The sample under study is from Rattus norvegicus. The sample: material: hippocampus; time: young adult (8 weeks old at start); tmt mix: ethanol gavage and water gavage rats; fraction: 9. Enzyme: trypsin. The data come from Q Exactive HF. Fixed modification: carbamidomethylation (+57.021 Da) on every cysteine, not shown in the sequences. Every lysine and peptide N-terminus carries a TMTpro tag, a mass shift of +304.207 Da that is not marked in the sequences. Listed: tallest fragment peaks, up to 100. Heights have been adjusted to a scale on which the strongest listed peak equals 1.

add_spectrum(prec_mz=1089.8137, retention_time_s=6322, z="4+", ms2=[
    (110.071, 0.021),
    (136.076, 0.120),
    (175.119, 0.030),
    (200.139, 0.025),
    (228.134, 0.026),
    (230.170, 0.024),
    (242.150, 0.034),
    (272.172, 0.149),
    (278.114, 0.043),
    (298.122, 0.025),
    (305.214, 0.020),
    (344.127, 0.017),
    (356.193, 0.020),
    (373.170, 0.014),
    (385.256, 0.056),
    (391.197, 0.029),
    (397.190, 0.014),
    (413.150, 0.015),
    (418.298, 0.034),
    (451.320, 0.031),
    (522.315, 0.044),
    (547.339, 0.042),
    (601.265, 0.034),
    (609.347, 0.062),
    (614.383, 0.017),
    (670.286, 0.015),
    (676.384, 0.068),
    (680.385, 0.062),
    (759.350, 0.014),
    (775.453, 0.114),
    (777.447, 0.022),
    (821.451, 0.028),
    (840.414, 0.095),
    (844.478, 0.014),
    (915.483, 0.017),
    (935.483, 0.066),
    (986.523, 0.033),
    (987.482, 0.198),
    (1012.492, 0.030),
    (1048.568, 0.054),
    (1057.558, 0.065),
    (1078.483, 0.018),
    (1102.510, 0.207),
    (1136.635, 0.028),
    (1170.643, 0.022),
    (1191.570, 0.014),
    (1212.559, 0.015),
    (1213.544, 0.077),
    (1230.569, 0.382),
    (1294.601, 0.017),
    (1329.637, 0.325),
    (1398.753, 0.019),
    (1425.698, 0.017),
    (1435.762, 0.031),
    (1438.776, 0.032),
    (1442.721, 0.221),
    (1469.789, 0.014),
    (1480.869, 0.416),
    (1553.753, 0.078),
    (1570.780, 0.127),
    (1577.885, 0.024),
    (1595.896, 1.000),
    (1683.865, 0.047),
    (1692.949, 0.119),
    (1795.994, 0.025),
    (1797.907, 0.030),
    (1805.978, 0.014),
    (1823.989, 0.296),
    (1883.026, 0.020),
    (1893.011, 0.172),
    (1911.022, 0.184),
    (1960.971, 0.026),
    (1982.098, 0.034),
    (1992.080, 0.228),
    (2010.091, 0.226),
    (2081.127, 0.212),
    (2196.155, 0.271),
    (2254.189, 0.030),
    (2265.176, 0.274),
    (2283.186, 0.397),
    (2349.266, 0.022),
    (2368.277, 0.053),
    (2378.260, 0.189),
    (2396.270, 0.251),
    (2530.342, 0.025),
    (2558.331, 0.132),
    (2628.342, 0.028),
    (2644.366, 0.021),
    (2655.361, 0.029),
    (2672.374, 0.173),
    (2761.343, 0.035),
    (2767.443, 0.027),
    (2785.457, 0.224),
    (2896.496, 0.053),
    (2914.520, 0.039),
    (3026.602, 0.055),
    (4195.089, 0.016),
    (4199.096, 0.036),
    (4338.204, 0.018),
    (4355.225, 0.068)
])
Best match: LEEVCLKDPMSVADSLYNLQLVQDFCASHLPR, 99%
Mods: only the fixed ones
Theoretical neutral mass: 4355.2249 Da
Error: +0.2 ppm
Share of listed intensity explained: 84%
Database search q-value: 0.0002
Order not shown by the fragments: none
Fragment annotation:
imm(H) 110.071
imm(Y) 136.076
y1+ 175.119
internal-NL-CO 200.139
internal-NL 228.134
internal-LQ 242.150
y2+ 272.172
internal-YN 278.114
cleaved tag 305.214
internal-DPM 344.127
internal-NLQ 356.193
internal-SVAD 373.170
y3+ 385.256
internal-LYN 391.197
b1+ 418.298
y4+ 522.315
b2+ 547.339
internal-PMSVAD 601.265
y5+ 609.347
b3+ 676.384
y6+ 680.385
b4+ 775.453
internal-CLKD 821.451
y7+ 840.414
b5+ 935.483
y8+ 987.482
b6+ 1048.568
y9+ 1102.510
y10-H2O+ 1212.559
y10-NH3+ 1213.544
y10+ 1230.569
y11+ 1329.637
y12-NH3+ 1425.698
y12+ 1442.721
b7+ 1480.869
y13-NH3+ 1553.753
y13+ 1570.780
b8-H2O+ 1577.885
b8+ 1595.896
y14+ 1683.865
b9+ 1692.949
a10+ 1795.994
y15+ 1797.907
b10-H2O+ 1805.978
b10+ 1823.989
a11+ 1883.026
b11-H2O+ 1893.011
b11+ 1911.022
y16+ 1960.971
a12+ 1982.098
b12-H2O+ 1992.080
b12+ 2010.091
b13+ 2081.127
b14+ 2196.155
b15-H2O+ 2265.176
b15+ 2283.186
a16+ 2368.277
b16-H2O+ 2378.260
b16+ 2396.270
b18-H2O+ 2655.361
y24+ 2761.343
b20-H2O+ 2896.496
b20+ 2914.520